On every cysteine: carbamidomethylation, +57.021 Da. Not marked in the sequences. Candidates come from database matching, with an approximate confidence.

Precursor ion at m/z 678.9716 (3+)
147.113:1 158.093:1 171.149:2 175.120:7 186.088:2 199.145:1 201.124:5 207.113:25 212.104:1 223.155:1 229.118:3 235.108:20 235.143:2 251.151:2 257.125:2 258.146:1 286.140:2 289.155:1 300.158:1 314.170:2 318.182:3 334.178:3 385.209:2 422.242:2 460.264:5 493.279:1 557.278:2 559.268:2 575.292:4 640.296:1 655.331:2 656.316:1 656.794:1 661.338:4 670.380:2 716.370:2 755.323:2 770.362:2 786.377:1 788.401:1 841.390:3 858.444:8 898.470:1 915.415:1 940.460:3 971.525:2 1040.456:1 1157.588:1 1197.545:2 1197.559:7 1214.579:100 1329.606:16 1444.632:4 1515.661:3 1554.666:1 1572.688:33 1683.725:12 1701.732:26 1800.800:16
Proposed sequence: AYVEGADDPNAELDDRER - 99%
Modifications: none
Chemical formula: C83H127N25O35
Calculated mass: 2033.8926 Da
Share of listed intensity explained: 82%
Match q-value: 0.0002
Organism: Streptomyces rimosus
Neutral mass: 2033.893 Da
Residues the ladder does not order: A1-Y2, N10-D14, R16-E17
What each peak is:
| m/z | ion |
|---|---|
| 158.093 | y1-NH3 |
| 175.120 | y1 |
| 186.088 | int. NA |
| 201.124 | int. VE-CO |
| 207.113 | a2 |
| 212.104 | int. PN |
| 229.118 | int. VE |
| 235.108 | b2 |
| 286.140 | int. VEG |
| 314.170 | int. AEL |
| 334.178 | b3 |
| 460.264 | y3 |
| 557.278 | y4-H2O |
| 559.268 | y9^2 |
| 575.292 | y4 |
| 640.296 | int. PNAELD |
| 656.794 | y11-NH3^2 |
| 786.377 | y6-NH3 |
| 915.415 | y7-NH3 |
| 1197.545 | y10-NH3 |
| 1214.579 | y10 |
| 1329.606 | y11 |
| 1444.632 | y12 |
| 1515.661 | y13 |
| 1554.666 | y14-H2O |
| 1572.688 | y14 |
| 1683.725 | y15-H2O |
| 1701.732 | y15 |
| 1800.800 | y16 |

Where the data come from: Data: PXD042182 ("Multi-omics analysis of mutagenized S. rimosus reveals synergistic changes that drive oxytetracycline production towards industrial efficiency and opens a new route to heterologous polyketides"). In terms of species, the sample is from Streptomyces rimosus subsp. rimosus. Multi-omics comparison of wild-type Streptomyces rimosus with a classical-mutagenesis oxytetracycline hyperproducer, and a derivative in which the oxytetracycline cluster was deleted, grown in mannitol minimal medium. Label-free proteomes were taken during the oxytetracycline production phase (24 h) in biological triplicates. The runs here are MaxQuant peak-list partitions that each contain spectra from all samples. Glass-bead lysis in ammonium bicarbonate, trifluoroethanol, DTT/iodoacetamide, trypsin digestion, SepPak cleanup; nanoLC C18 67 min gradient on Q Exactive Plus, data-dependent top 10 HCD; MaxQuant label-free quantification. Sample conditions: material: cells. Proteolytic enzyme: trypsin. Processing: isotope clusters collapsed and converted to charge 1; other peaks left as measured.